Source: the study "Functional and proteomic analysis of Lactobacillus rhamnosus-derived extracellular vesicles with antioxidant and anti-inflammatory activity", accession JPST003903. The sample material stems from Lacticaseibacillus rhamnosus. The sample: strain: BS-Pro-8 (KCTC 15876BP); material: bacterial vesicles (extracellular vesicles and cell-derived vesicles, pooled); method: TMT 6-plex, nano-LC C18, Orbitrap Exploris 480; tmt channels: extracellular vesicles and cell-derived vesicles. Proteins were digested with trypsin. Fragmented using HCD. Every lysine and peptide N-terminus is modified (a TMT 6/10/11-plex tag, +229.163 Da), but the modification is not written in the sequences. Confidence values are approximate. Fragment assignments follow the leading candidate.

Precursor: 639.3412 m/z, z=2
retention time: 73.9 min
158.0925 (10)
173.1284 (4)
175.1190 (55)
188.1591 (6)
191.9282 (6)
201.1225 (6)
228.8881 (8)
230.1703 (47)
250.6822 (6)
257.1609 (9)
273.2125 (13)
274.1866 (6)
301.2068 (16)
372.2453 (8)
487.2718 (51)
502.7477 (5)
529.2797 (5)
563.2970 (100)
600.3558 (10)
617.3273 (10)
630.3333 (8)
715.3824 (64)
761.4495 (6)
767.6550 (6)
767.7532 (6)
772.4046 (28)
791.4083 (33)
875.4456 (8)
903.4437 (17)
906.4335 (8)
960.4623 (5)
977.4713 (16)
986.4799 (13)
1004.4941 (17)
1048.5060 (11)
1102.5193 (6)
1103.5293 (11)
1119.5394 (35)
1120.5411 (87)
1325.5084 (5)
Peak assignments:
175.1190 → y1 +R
274.1866 → y2 +V
563.2970 → y5 +GMT
791.4083 → y7 +ID
906.4335 → y8 +D
977.4713 → y9 +A
301.2068 → b1 +A
372.2453 → b2 +A
487.2718 → b3 +D
600.3558 → b4 +I
715.3824 → b5 +D
772.4046 → b6 +G
903.4437 → b7 +M
1004.4941 → b8 +T
158.0925 → y1-NH3
257.1609 → y2-NH3
986.4799 → b8-H2O
273.2125 → a1
875.4456 → a7
630.3333 → p-H2O(2+)
173.1284 → int TV-CO
201.1225 → int TV
230.1703 → cleaved tag
First choice: AADIDGMTVR (confidence 0.99)
Elemental formula: C50[13C]4H93N14[15N]O18S
Calculated mass: 1276.6648 Da
Error: +2.4 ppm
Matched intensity: 71%
Backbone bonds with an ion: 9 of 9
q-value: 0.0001
Species: Lacticaseibacillus rhamnosus
Observed mass: 1276.668 Da